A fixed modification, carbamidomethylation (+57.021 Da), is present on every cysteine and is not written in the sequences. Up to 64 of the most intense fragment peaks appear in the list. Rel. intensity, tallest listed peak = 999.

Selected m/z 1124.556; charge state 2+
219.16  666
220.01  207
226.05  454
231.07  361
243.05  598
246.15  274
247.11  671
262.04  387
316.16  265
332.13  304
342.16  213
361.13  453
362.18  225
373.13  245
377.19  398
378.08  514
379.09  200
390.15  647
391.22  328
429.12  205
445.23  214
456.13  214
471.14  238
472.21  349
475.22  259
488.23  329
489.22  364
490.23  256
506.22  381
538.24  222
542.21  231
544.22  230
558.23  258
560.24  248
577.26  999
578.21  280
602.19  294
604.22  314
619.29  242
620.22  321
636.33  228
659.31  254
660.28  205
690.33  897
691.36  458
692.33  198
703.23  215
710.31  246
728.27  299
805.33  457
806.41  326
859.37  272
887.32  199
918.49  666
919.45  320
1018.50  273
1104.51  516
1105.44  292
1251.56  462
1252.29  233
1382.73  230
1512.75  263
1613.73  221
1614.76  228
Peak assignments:
- a2, 219.16
- y2, 246.15
- b2, 247.11
- b3, 361.13
- y3, 377.19
- b4-H2O, 471.14
- b4-NH3, 472.21
- y4-H2O, 488.23
- b4, 489.22
- y4, 506.22
- y5-NH3, 560.24
- y5, 577.26
- y5 13C, 578.21
- b5-NH3, 619.29
- b5, 636.33
- y6, 690.33
- y6 13C, 691.36
- y7, 805.33
- y8, 918.49
- y8 13C, 919.45
- y10, 1104.51
- y10 13C, 1105.44
- y11, 1251.56
- y12, 1382.73
Peptide candidates:
- VFNQFTEMFSVLDLAEMVK - secure
PTMs: none; Chemical formula: C103H158N22O30S2; Intensity explained: 48%; Bonds covered: 14 of 18; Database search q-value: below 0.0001; Neutral mass: 2247.097 Da; Residues whose order the peaks leave open: V1-F2, T6-E7, S10-V11, V18-K19

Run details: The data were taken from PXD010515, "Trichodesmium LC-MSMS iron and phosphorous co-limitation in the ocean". Species sampled: Trichodesmium erythraeum IMS101. The proteins underwent trypsin digestion. The mass spectrometer used for acquisition was Orbitrap Fusion. Fragment tolerance: 0.5 m/z.